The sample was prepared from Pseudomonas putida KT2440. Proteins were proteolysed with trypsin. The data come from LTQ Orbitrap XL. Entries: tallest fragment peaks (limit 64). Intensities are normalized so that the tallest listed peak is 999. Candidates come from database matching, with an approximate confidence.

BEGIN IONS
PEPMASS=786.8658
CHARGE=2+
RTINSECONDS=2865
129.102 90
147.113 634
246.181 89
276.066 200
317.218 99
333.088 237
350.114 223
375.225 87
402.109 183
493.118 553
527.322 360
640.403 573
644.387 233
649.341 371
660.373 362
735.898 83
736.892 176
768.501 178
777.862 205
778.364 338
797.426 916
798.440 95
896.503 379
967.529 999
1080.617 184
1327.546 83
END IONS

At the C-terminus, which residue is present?
Lysine (K).

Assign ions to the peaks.
147.113: y1, 246.181: y2, 317.218: y3, 660.373: y6, 797.426: y7, 896.503: y8, 967.529: y9, 1080.617: y10, 649.341: y12++, 276.066: b2, 333.088: b3, 493.118: b4, 1327.546: b12, 129.102: y1-H2O, 777.862: p-H2O++, 778.364: p-NH3++

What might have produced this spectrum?
C[Carbamidomethyl]DGC[Carbamidomethyl]IAVHSQQAVK
Estimated confidence: firm
Also possible: none

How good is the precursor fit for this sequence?
The expected m/z is 786.8665, making the error -0.9 ppm.

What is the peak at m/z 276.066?
At m/z 276.066 the ion is b2, which denotes the first 2 residues (CD), charge 1+.

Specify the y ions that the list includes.
y1, y2, y3, y6, y7, y8, y9, y10 and y12.